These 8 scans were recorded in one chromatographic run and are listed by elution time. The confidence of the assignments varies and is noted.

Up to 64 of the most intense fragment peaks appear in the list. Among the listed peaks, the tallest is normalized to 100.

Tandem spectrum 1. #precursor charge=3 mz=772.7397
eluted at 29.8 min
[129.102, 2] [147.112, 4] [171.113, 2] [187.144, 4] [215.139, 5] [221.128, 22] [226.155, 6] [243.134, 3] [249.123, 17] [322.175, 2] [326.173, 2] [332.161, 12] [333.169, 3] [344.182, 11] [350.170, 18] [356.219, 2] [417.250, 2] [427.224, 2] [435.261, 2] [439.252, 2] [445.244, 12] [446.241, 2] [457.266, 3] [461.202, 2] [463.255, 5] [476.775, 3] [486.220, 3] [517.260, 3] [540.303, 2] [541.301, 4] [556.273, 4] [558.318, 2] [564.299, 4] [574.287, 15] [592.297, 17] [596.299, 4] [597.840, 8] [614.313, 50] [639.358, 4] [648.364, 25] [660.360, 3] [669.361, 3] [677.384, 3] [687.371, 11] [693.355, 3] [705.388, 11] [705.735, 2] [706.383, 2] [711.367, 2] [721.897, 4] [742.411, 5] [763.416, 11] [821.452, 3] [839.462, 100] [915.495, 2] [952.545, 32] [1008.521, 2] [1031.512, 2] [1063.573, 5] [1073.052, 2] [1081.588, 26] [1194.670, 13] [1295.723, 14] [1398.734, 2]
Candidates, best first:
#1 VAEGEFSNLRANPIEQSVNLK isolated at M+1 - 70%
Matched peaks: {"129.102": "y1-H2O", "147.112": "y1", "171.113": "b2", "486.220": "b5", "693.355": "b13^2", "915.495": "y16^2", "1008.521": "y18^2", "1073.052": "y19^2"}

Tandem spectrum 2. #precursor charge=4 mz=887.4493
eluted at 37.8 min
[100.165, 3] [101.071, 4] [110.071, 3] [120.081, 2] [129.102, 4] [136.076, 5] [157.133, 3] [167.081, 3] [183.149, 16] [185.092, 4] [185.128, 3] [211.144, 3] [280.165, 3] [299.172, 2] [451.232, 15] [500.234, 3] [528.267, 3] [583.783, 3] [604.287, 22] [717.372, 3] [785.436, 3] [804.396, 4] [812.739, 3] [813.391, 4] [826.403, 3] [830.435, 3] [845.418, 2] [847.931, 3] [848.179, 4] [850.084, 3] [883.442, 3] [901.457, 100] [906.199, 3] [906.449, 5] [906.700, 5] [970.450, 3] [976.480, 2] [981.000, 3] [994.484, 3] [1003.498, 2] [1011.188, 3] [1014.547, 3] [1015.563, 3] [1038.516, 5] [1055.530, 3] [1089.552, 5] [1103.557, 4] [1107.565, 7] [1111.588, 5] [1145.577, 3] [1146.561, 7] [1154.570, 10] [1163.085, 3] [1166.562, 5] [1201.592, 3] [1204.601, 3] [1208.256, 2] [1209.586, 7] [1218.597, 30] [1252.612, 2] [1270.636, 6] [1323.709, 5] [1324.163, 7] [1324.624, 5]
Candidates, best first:
#1 ETSLSPEHLIYPVFVHEGTGNQPIPSLPGC[Propionamide]TR - 35%
Matched peaks: {"101.071": "imm(Q)", "110.071": "imm(H)", "120.081": "imm(F)", "136.076": "imm(Y)", "167.081": "int SP-H2O", "183.149": "int PI-CO", "185.092": "int SP", "211.144": "int PI", "451.232": "y8^2", "500.234": "b5-H2O", "604.287": "y5", "717.372": "y6", "804.396": "y7", "812.739": "b22^3", "847.931": "b15-H2O^2", "883.442": "y8-H2O", "901.457": "y8", "976.480": "b9-H2O", "981.000": "b17-H2O^2", "994.484": "b9", "1014.547": "y9", "1089.552": "b10-H2O", "1107.565": "b10", "1111.588": "y10", "1145.577": "b21-H2O^2", "1154.570": "b21^2", "1209.586": "b22-H2O^2", "1218.597": "b22^2", "1252.612": "b11-H2O", "1270.636": "b11"}

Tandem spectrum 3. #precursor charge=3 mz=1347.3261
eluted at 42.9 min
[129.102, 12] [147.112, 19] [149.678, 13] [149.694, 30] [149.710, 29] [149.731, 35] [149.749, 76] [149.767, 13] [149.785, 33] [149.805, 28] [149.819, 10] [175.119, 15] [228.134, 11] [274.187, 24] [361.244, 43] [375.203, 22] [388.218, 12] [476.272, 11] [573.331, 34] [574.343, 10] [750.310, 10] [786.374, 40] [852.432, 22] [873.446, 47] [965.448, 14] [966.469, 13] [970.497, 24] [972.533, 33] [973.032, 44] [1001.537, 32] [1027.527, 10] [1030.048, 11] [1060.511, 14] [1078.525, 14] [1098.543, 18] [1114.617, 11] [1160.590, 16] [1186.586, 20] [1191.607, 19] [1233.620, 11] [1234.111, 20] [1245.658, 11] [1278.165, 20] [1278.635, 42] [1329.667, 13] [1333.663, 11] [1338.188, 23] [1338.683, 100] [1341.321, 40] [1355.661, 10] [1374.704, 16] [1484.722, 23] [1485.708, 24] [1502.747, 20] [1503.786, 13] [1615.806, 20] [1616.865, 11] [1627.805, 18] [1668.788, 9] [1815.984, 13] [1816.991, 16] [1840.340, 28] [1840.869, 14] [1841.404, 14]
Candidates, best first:
#1 ISRENADALGAGAEEPSPEAAALDEN[Deamidated]ATLEERVWDTLK - 80%
#2 ISRENADALGAGAEEPSPEAAALDENATLEERVWDTLK isolated at M+1 - 5%
Matched peaks (first sequence): {"129.102": "y1-H2O", "147.112": "y1", "361.244": "y3", "476.272": "y4", "786.374": "b7", "970.497": "b9", "1027.527": "b10", "1098.543": "b11", "1186.586": "y21^2", "1278.635": "y23^2", "1341.321": "prec-H2O^3", "1355.661": "b14", "1484.722": "b15", "1627.805": "y31^2", "1668.788": "b17", "1840.340": "b35^2"}

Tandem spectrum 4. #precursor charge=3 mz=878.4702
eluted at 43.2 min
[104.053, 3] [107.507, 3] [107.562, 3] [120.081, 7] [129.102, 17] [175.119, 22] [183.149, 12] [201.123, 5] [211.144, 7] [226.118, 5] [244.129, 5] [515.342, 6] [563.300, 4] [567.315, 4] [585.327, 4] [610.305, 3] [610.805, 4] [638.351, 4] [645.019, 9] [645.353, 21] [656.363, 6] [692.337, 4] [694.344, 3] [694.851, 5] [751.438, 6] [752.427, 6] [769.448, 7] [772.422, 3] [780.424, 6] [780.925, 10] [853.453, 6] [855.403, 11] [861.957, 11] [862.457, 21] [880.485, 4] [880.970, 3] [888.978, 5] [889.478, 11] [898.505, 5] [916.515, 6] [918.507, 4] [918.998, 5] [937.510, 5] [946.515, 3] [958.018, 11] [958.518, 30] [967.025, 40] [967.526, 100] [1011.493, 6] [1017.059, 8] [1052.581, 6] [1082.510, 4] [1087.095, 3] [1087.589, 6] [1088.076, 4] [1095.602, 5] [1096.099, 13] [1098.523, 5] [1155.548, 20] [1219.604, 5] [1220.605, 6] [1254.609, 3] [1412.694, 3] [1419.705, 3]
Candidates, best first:
#1 TEKPIQLGLAGLGTVGSGVYETLC[Propionamide]R - 40%
Matched peaks: {"175.119": "y1", "563.300": "y4", "692.337": "y5", "855.403": "y6", "1011.493": "y8", "1098.523": "y9", "1155.548": "y10", "1254.609": "y11", "1412.694": "y13"}

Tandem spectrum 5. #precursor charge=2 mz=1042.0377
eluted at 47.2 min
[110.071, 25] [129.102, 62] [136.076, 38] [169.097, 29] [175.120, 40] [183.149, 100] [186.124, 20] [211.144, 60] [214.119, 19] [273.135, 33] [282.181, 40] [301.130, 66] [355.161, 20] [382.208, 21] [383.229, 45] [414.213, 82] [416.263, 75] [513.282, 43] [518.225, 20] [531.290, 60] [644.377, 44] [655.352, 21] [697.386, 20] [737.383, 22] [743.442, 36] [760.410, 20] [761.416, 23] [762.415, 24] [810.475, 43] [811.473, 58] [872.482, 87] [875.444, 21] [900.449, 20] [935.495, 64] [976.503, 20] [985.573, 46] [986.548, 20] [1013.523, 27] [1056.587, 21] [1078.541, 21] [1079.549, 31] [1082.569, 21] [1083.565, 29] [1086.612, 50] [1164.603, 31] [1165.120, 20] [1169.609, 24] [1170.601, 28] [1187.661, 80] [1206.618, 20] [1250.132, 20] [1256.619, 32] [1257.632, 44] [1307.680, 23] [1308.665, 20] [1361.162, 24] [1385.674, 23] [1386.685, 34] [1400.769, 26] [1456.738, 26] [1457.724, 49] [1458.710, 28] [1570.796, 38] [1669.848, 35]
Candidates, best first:
#1 NWIVIAESSFPAYTGTGIR isolated at M+1 - 99%
Monoisotopic mass: 2081.0582 Da
Order taken from the database: N1-W2, I5-A6, P11-I18
Matched peaks: {"136.076": "imm(Y)", "175.120": "y1", "273.135": "a2", "301.130": "b2", "414.213": "b3", "513.282": "b4", "935.495": "y9", "1082.569": "y10", "1083.565": "y10 13C", "1169.609": "y11", "1256.619": "y12", "1257.632": "y12 13C", "1385.674": "y13", "1386.685": "y13 13C"}

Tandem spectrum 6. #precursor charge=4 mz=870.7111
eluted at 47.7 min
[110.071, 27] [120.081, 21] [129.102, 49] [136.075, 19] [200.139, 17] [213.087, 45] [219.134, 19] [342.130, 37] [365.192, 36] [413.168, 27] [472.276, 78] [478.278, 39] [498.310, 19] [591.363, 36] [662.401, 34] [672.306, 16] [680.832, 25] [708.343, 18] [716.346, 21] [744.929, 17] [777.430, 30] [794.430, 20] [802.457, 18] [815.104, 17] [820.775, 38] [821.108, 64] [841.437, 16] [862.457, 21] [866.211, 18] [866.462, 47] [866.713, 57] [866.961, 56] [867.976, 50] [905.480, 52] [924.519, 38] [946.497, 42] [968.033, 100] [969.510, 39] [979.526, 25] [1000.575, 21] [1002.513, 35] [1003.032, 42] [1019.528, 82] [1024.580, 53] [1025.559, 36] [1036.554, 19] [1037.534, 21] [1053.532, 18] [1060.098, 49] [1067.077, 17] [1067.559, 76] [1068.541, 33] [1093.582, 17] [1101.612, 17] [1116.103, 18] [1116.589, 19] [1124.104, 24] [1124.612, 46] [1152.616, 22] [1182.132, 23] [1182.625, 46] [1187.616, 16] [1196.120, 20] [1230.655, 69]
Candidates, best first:
#1 NIHILADQNPDEALSIMDSYLKKNGLLPEVK isolated at M+1 - 99%
Monoisotopic mass: 3477.8178 Da
Order taken from the database: N1-H3, D18-L27, P28-K31
Matched peaks: {"110.071": "imm(H)", "129.102": "y1-H2O", "136.075": "imm(Y)", "200.139": "a2", "213.087": "int PD", "342.130": "int PDE", "365.192": "b3", "413.168": "int PDEA", "472.276": "y4", "478.278": "b4", "591.363": "b5", "662.401": "b6", "680.832": "b12^2", "716.346": "b13^2", "777.430": "b7", "802.457": "y14^2", "820.775": "y22^3", "821.108": "y22^3 13C", "866.211": "prec-NH3^4", "866.462": "prec-NH3^4 13C", "866.713": "prec-NH3^4 13C2", "866.961": "prec-NH3^4 13C3", "867.976": "y15^2", "905.480": "b8", "924.519": "y16^2", "968.033": "y17^2", "1002.513": "b9-NH3", "1019.528": "b9", "1024.580": "y18^2", "1060.098": "y19^2", "1116.103": "y20-NH3^2", "1116.589": "b10", "1124.612": "y20^2", "1182.132": "y21^2", "1182.625": "y21^2 13C", "1230.655": "y22^2"}

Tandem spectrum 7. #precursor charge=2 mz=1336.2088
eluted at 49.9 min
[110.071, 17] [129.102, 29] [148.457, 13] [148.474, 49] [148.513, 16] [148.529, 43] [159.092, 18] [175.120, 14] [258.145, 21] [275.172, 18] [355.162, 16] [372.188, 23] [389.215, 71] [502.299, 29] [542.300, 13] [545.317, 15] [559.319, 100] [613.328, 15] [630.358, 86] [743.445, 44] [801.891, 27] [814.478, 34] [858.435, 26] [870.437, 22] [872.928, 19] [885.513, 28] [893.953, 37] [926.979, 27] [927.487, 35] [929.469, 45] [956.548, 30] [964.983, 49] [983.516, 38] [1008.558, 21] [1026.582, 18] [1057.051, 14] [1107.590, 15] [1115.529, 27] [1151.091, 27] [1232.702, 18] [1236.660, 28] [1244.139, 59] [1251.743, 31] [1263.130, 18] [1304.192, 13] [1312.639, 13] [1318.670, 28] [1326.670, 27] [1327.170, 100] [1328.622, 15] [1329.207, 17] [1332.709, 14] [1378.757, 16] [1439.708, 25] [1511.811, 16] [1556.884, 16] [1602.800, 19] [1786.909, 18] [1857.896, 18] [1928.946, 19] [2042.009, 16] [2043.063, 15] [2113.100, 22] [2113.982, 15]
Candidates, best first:
#1 AIWGFN[Ammonia-loss]GTERPGAVYLAAALAGLNQK - 65%
Matched peaks: {"129.102": "y1-H2O", "159.092": "imm(W)", "258.145": "y2-NH3", "275.172": "y2", "372.188": "y3-NH3", "389.215": "y3", "502.299": "y4", "542.300": "y5-NH3", "559.319": "y5", "613.328": "y6-NH3", "630.358": "y6", "743.445": "y7", "801.891": "b15^2", "814.478": "y8", "858.435": "b16^2", "885.513": "y9", "893.953": "b17^2", "929.469": "b18^2", "956.548": "y10", "964.983": "b19^2", "1057.051": "b21^2", "1115.529": "b10", "1151.091": "y23^2", "1232.702": "y12", "1244.139": "y24^2", "1263.130": "b25^2", "1439.708": "b14", "1556.884": "y16", "1602.800": "b15", "1786.909": "b17", "1857.896": "b18", "1928.946": "b19", "2113.100": "b21"}

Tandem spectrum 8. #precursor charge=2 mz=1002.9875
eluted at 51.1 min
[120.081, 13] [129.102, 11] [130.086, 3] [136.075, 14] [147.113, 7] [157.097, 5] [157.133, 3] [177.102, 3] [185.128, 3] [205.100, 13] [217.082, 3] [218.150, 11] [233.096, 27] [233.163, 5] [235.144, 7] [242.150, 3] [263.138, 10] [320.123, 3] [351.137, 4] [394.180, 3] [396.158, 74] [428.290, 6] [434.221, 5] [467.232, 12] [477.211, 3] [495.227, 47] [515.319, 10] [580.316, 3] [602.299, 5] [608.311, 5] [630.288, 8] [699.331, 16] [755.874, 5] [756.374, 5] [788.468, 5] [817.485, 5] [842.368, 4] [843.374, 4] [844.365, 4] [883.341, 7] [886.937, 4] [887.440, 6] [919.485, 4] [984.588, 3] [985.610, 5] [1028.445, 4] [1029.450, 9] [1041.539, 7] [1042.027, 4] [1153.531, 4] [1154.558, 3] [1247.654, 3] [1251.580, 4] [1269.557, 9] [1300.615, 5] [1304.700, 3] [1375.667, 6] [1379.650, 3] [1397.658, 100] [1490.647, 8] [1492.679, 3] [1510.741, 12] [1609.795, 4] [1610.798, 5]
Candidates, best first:
#1 TMYVIPFCMGPLDSPLAK and a sodium ion in place of a proton (+21.982 Da), position not fixed by the fragments - 90%
Matched peaks: {"120.081": "imm(F)", "129.102": "y1-H2O", "130.086": "y1-NH3", "136.075": "imm(Y)", "147.113": "y1", "157.133": "int LA-CO", "185.128": "int LA", "205.100": "a2", "218.150": "y2", "233.096": "b2", "235.144": "int YV-CO", "263.138": "int YV", "394.180": "int MYV", "396.158": "b3", "428.290": "y4", "467.232": "a4", "495.227": "b4", "515.319": "y5", "580.316": "a5", "608.311": "b5", "699.331": "y13^2", "755.874": "y14^2", "756.374": "y14^2 13C", "886.937": "y16^2", "887.440": "y16^2 13C", "919.485": "y9", "1153.531": "y11", "1300.615": "y12", "1379.650": "y13-H2O", "1397.658": "y13", "1490.647": "b13", "1510.741": "y14", "1609.795": "y15", "1610.798": "y15 13C"}

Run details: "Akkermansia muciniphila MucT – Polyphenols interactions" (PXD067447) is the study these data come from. Sample origin: Akkermansia muciniphila ATCC BAA-835. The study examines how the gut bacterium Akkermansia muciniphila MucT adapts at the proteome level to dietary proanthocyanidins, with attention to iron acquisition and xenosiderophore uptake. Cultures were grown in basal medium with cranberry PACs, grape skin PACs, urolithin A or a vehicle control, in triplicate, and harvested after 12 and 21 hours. Conditions of this sample: strain: MucT (ATCC BAA-835); material: cells; medium: basal medium; treatment: vehicle control; time: 21 h. The proteins underwent trypsin digestion. Instrument: Orbitrap Exploris 480; fragmentation: HCD.